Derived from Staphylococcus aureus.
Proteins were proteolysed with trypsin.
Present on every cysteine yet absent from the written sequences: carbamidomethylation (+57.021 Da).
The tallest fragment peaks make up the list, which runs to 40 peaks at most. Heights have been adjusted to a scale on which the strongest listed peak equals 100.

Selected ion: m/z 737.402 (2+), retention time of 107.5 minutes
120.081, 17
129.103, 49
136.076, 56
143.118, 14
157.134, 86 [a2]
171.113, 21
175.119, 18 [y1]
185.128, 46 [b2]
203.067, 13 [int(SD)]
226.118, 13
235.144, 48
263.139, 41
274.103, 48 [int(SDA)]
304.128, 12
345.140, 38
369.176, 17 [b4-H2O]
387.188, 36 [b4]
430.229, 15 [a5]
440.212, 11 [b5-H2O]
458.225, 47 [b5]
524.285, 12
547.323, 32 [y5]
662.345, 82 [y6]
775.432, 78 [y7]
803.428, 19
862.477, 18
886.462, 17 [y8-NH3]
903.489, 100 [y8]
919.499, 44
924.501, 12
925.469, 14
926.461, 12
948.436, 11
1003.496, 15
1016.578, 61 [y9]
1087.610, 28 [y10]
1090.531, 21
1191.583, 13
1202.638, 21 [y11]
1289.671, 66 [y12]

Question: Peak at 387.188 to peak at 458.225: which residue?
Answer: Observed 71.037, residue mass 71.037, matched to alanine (A).

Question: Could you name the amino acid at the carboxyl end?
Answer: Arginine, i.e. R.

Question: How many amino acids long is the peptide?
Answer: A total of 14 residues.

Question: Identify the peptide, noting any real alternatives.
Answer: AISDALQIDSATIR [very strong]